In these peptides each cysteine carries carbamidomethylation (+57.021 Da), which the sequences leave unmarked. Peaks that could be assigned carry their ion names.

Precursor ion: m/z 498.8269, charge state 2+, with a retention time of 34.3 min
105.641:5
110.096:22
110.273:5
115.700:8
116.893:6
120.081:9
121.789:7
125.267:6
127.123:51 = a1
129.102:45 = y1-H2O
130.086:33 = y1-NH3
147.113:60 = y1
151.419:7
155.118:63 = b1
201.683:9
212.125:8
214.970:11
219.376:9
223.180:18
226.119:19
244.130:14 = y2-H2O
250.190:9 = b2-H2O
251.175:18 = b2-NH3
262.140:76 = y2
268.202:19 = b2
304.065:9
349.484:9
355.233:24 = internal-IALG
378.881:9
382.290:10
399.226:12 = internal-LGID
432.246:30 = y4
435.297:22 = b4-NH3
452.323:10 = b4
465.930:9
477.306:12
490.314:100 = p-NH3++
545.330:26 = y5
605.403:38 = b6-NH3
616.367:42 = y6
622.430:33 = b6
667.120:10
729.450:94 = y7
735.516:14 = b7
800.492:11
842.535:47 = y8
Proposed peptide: (+26)-KLIALGIDK
Assignment confidence: good, 90%
Other possibilities: none close
Calculated monoisotopic mass: 995.6379 Da
Error: +1.3 ppm
Intensity explained: 80%
Measured neutral mass: 995.639 Da
Order not shown by the fragments: none

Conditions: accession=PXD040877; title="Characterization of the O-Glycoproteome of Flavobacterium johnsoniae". The specimen is from Flavobacterium johnsoniae UW101. Sample details: strain: UW101; extract: SDS-PAGE gel bands, trypsin digest. Digestion enzyme: trypsin. Run on Orbitrap Fusion Lumos.